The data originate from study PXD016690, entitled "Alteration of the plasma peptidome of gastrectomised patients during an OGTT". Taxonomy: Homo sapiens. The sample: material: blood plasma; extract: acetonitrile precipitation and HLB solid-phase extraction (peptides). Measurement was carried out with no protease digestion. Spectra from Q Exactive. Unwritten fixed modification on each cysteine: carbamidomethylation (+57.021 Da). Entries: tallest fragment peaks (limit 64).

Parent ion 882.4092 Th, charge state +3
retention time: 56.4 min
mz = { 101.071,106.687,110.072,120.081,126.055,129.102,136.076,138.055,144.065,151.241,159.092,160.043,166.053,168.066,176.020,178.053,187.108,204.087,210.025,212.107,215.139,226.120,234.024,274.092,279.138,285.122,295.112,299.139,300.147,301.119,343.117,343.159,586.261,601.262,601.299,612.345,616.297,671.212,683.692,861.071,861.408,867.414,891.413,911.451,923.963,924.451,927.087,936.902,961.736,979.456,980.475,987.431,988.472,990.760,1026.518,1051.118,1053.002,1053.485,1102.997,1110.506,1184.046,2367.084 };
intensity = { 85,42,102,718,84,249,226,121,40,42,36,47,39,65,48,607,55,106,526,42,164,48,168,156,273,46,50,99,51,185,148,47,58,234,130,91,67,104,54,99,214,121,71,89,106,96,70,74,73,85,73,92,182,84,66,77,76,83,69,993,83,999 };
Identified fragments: 279.14 = y2+ | 612.35 = b5+ | 911.45 = b8+ | 867.41 = b16++ | 923.96 = b17++ | 988.47 = b18++ | 1053.00 = b19++ | 1110.51 = b20++ | 2367.08 = b21+ | 1184.05 = b21++ | 215.14 = y2-CH4SO+ | 980.48 = b9-H2O+ | 979.46 = b18-H2O++ | 861.07 = precursor-CH4SO+++ | 295.11 = FM[Oxidation] internal | 101.07 = immonium Q | 110.07 = immonium H | 120.08 = immonium F | 861.41 = precursor-CH4SO+++ iso1
Proposed peptides:
  LDRNLPSDSQDLGQHGLEEDFM[Oxidation]L (highly likely, 90%)
Modifications: oxidation on M22 | Elemental formula: C111H173N31O42S | Calculated monoisotopic mass: 2644.2075 Da | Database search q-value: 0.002 | Organism: Homo sapiens | Observed mass: 2644.206 Da